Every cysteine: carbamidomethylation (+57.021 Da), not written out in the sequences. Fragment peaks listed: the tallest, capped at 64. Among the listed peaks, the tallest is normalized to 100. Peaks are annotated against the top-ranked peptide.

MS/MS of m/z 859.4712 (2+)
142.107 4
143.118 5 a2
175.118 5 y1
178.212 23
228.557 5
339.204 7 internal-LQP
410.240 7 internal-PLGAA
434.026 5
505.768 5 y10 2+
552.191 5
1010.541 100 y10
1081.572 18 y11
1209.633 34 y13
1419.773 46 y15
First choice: GLQPLGAAPGAQSPAVQR (prob. 0.90)
Precursor error: +0.4 ppm
Explained intensity: 84%
Backbone bonds with an ion: 5 of 17
Source protein: Kinesin-like protein KIF21A (LOC113502230, A0A7E5WFQ2)
Residues: 1083-1100
Protein's organism: Trichoplusia ni
Order taken from the database: G1-Q3, P4-L5, G6-A7, P9-Q17

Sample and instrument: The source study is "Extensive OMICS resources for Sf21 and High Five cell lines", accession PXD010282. Organisms in this study: Spodoptera frugiperda and Trichoplusia ni. Sample details: strain: High Five; material: cells; extract: tryptic peptides, high pH reversed-phase prefractionated; method: MaxQuant Andromeda peak list, HCD FTMS. Proteolytic enzyme: trypsin. Multiply charged fragments may be listed at their singly charged m/z, since the data were charge-deconvoluted.